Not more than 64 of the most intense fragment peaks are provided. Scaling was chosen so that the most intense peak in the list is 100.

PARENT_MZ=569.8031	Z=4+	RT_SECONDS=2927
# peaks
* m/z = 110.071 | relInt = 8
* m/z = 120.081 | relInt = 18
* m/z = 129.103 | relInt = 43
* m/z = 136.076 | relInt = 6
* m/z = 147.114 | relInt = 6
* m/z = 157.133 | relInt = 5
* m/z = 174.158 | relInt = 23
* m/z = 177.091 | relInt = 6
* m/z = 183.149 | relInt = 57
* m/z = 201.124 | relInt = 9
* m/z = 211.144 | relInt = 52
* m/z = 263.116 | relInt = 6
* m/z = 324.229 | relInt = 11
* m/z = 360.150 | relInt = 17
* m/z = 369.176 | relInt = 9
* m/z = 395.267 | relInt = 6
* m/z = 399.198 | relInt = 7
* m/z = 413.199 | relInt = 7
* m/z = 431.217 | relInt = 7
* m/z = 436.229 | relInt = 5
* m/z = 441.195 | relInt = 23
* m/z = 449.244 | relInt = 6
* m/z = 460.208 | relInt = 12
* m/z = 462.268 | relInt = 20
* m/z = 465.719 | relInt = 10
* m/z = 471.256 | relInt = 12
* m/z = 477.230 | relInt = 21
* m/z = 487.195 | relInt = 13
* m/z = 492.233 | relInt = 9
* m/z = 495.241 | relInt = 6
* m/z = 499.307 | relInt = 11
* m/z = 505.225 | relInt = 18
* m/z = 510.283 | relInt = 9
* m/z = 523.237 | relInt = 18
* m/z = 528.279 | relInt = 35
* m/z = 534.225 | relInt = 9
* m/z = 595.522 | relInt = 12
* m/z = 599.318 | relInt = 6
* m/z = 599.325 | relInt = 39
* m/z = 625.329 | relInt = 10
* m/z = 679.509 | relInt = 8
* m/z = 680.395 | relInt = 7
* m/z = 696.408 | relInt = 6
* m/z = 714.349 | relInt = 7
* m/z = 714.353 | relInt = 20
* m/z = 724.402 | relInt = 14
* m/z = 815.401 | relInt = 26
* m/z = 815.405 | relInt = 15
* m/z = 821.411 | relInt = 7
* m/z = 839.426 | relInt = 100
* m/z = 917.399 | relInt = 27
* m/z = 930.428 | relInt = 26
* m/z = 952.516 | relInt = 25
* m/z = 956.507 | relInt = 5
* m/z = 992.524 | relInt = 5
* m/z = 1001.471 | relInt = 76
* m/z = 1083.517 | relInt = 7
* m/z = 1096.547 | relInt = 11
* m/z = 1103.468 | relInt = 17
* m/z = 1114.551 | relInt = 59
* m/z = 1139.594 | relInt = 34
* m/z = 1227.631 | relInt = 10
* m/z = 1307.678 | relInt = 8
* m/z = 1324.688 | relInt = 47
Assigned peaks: 462.27 (y4), 599.33 (y5), 714.35 (y6), 815.40 (y7), 930.43 (y8), 465.72 (y8²⁺), 1001.47 (y9), 1114.55 (y10), 1227.63 (y11), 1324.69 (y12), 471.26 (b5), 528.28 (b6), 625.33 (b7), 724.40 (b8), 839.43 (b9), 952.52 (b10), 399.20 (y7-H2O²⁺), 492.23 (y9-H2O²⁺), 1096.55 (y10-H2O), 821.41 (b9-H2O), 696.41 (a8), 183.15 (internal IP-CO), 201.12 (internal SL), 211.14 (internal IP), 324.23 (internal IPL), 369.18 (internal GPVD), 395.27 (internal PLIA), 110.07 (Imm-H)
Match: KDGGLGPVDIPLIADTN(+0.98)HSLSR (confidence 99%)
Mods: deamidation on N17
Chemical formula: C98H162N28O34
Mass error: +1.1 ppm
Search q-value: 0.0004

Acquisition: Digestion of the proteins employed trypsin.